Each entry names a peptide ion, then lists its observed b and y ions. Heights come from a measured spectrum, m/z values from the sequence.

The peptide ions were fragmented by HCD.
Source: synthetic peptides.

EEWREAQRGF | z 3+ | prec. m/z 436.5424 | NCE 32
166.086: 0.080 (y1)
223.108: 0.070 (y2)
259.092: 0.010 (b2)
379.209: 0.110 (y3)
432.228: 0.670 (y7^2+)
507.267: 0.450 (y4)
525.267: 1.000 (y8^2+)
543.260: 0.030 (b8^2+)
571.771: 0.070 (b9^2+)
578.305: 0.170 (y5)
589.789: 0.180 (y9^2+)
707.347: 0.150 (y6)

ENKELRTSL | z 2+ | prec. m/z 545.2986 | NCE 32
132.102: 0.062 (y1)
219.134: 0.099 (y2)
244.093: 0.049 (b2)
320.182: 0.025 (y3)
372.188: 0.025 (b3)
423.756: 0.271 (y7^2+)
476.283: 0.296 (y4)
479.751: 0.284 (b8^2+)
480.777: 0.198 (y8^2+)
501.230: 0.037 (b4)
589.367: 0.753 (y5)
718.409: 1.000 (y6)
770.416: 0.037 (b6)
846.504: 0.370 (y7)
958.495: 0.037 (b8)
960.547: 0.025 (y8)

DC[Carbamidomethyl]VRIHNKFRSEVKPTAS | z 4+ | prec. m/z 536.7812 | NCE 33
106.050: 0.421 (y1)
177.087: 0.316 (y2)
266.121: 0.105 (b4^2+)
276.065: 0.316 (b2)
375.187: 0.316 (y4)
391.192: 0.316 (b6^2+)
442.900: 0.053 (b10^3+)
448.214: 0.263 (b7^2+)
455.249: 0.105 (y12^3+)
487.767: 0.105 (y9^2+)
500.935: 0.158 (y13^3+)
512.261: 0.158 (b8^2+)
514.925: 0.158 (b12^3+)
531.234: 0.211 (b4)
538.630: 0.105 (y14^3+)
547.947: 0.158 (b13^3+)
561.301: 0.263 (y10^2+)
590.646: 0.684 (b14^3+)
622.997: 0.105 (b15^3+)
623.687: 1.000 (y16^3+)
625.349: 0.263 (y11^2+)
644.318: 0.263 (b5)
656.679: 0.211 (b16^3+)
677.030: 0.158 (y17^3+)
680.358: 0.211 (b17^3+)
682.370: 0.526 (y12^2+)
771.883: 0.158 (b12^2+)
781.377: 0.158 (b6)
807.442: 0.105 (y14^2+)
821.418: 0.211 (b13^2+)
885.465: 0.263 (b14^2+)

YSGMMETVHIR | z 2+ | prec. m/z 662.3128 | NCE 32
175.119: 0.240 (y1)
251.103: 0.180 (b2)
288.203: 0.160 (y2)
308.124: 0.410 (b3)
313.193: 0.020 (y5^2+)
425.262: 0.340 (y3)
439.165: 0.060 (b4)
443.234: 0.140 (y7^2+)
508.754: 0.080 (y8^2+)
524.330: 0.200 (y4)
537.265: 0.220 (y9^2+)
570.205: 0.020 (b5)
580.781: 0.230 (y10^2+)
625.378: 0.590 (y5)
754.421: 0.780 (y6)
885.461: 1.000 (y7)
1016.502: 0.190 (y8)
1036.423: 0.020 (b9)
1073.523: 0.650 (y9)
1149.507: 0.010 (b10)
1160.555: 0.350 (y10)

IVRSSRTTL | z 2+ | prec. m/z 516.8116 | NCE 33
132.102: 0.030 (y1)
213.160: 0.050 (b2)
233.150: 0.050 (y2)
350.217: 0.090 (b6^2+)
369.261: 0.030 (b3)
400.741: 0.020 (b7^2+)
410.735: 0.030 (y7^2+)
451.264: 0.060 (b8^2+)
460.270: 1.000 (y8^2+)
664.362: 0.090 (y6)

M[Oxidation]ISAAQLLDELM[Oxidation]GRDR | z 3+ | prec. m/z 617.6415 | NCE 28
175.119: 0.030 (y1)
261.127: 0.110 (b2)
348.159: 0.040 (b3)
446.719: 0.030 (y7^2+)
504.232: 0.020 (y8^2+)
560.774: 0.050 (y9^2+)
617.316: 0.070 (y10^2+)
681.346: 0.080 (y11^2+)
716.864: 0.140 (y12^2+)
752.383: 0.180 (y13^2+)
795.899: 1.000 (y14^2+)
852.441: 0.070 (y15^2+)

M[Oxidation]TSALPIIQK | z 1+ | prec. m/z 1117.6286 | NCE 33
147.113: 0.010 (y1)
249.090: 0.120 (b2)
275.171: 0.100 (y2)
336.122: 0.020 (b3)
388.255: 0.200 (y3)
407.159: 0.200 (b4)
520.244: 0.160 (b5)
598.392: 1.000 (y5)
617.296: 0.040 (b6)
711.476: 0.080 (y6)
730.380: 0.060 (b7)
782.513: 0.020 (y7)
843.464: 0.050 (b8)
869.545: 0.040 (y8)
970.593: 0.030 (y9)
971.523: 0.010 (b9)